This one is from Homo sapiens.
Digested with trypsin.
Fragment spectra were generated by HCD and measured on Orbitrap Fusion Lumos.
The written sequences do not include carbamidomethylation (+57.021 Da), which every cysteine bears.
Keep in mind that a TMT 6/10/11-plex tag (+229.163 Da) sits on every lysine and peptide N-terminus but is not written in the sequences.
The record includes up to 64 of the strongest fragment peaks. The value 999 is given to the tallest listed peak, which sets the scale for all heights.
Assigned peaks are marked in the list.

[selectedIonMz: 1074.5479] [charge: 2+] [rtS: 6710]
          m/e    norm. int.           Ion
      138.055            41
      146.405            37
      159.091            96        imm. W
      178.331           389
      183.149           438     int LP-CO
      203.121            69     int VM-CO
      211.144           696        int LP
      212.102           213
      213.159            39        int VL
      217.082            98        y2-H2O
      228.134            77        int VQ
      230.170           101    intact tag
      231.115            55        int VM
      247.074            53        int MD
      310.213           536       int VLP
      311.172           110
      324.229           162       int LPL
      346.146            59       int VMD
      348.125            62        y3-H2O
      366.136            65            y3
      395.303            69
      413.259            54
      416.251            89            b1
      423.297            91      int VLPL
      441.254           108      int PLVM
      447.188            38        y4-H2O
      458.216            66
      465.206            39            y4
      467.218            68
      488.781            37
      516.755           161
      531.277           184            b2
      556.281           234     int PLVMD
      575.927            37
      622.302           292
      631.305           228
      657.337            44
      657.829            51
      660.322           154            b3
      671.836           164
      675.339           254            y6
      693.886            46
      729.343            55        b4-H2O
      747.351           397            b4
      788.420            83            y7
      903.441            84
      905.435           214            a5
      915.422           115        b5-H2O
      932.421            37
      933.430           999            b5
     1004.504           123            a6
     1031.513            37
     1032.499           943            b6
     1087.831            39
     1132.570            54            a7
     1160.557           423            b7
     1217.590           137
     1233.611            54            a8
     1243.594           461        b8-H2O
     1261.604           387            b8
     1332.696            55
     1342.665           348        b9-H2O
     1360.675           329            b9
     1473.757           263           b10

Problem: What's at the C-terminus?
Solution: The residue is threonine (T).

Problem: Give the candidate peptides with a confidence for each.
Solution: WDESWVQTVLPLVMDT
Confidence: 99%

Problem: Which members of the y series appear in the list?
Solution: y3, y4, y6 and y7.

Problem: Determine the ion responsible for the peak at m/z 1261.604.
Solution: m/z 1261.604, ion b8, the first 8 residues (WDESWVQT), charge 1+.